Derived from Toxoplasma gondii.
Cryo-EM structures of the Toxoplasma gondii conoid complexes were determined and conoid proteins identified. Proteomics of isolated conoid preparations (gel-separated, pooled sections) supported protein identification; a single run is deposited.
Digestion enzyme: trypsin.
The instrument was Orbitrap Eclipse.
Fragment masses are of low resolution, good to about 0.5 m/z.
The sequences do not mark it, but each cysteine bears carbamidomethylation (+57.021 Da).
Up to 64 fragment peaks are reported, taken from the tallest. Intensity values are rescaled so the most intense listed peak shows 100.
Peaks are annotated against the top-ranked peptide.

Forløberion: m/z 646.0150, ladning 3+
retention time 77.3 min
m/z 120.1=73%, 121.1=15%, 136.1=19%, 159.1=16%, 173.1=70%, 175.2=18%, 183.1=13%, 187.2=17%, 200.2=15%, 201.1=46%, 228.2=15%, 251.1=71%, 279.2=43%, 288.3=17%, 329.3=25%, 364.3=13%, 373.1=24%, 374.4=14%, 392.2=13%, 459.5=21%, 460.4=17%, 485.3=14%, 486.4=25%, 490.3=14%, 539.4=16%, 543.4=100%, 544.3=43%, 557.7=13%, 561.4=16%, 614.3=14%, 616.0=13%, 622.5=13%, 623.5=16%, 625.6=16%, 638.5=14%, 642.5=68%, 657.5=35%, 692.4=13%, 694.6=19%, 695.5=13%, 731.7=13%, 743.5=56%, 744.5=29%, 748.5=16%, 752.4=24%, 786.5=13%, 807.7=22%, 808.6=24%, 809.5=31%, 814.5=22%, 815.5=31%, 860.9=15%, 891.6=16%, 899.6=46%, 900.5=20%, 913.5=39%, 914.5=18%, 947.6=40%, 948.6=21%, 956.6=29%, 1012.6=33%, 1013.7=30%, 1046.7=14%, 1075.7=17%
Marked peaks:
* 175.2 = y1
* 373.1 = y3
* 187.2 = y3^2
* 486.4 = y4
* 543.4 = y5
* 642.5 = y6
* 743.5 = y7
* 947.6 = y9
* 1075.7 = y10
* 623.5 = y12^2
* 201.1 = b2
* 364.3 = b3
* 748.5 = b7
* 1046.7 = b10
* 183.1 = b2-H2O
* 173.1 = a2
* 120.1 = immonium F
* 136.1 = immonium Y
* 544.3 = y5+i
* 744.5 = y7+i
* 948.6 = y9+i
Peptide call: TVYAQQGLQGFTVGLTPR
Certainty: 99%
Other contenders: none
Formula: C87H138N24O26; Monoisotopic mass: 1935.0214 Da; Mass error: +0.9 ppm; Intensity explained: 44%; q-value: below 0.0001; From protein: Carrier superfamily protein (TGME49_248320, A0A125YYN4); Measured neutral mass: 1935.023 Da; Residues whose order the peaks leave open: T1-V2, A4-Q6, T16-P17